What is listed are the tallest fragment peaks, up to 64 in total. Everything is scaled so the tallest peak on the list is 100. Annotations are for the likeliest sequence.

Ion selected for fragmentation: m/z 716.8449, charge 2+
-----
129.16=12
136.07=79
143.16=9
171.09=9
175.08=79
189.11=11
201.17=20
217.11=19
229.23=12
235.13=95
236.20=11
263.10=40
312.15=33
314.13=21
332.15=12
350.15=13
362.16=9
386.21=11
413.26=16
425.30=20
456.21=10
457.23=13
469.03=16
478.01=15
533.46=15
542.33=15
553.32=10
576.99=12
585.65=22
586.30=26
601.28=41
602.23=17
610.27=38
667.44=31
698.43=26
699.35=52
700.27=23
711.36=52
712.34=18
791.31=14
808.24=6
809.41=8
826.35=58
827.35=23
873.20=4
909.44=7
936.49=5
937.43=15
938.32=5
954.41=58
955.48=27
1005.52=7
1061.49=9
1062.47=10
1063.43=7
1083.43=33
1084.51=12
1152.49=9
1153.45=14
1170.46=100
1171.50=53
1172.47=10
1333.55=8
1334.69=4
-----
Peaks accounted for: Imm-Y 136.07, y1+ 175.08, a2+ 235.13, b2+ 263.10, y2+ 312.15, b3-H2O+ 332.15, b3+ 350.15, y3+ 425.30, y9++ 542.33, y4+ 553.32, y10++ 585.65, y5+ 610.27, y11++ 667.44, y6+ 711.36, y6+ isotope 712.34, y7-H2O+ 808.24, y7-NH3+ 809.41, y7+ 826.35, y7+ isotope 827.35, y8-H2O+ 936.49, y8-NH3+ 937.43, y8-NH3+ isotope 938.32, y8+ 954.41, y8+ isotope 955.48, y9+ 1083.43, y9+ isotope 1084.51, y10-H2O+ 1152.49, y10-NH3+ 1153.45, y10+ 1170.46, y10+ isotope 1171.50, y11+ 1333.55, y11+ isotope 1334.69
Hits:
* VYSEQDTGQIHR (high, 99%)
Chemical formula: C60H93N19O22
Bond coverage: 11 of 11
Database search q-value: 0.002
Species: Xenopus laevis
Observed mass: 1431.675 Da
Residues the ladder does not order: none

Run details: Source organism: Xenopus laevis. Sample details: material: egg extract; extract: biotinylated H3.3 N-terminal tail peptide pull-down, streptavidin beads. The enzyme used for digestion was trypsin. Precursors were fragmented using HCD; instrument: Orbitrap Fusion. Fragment tolerance: 0.5 m/z.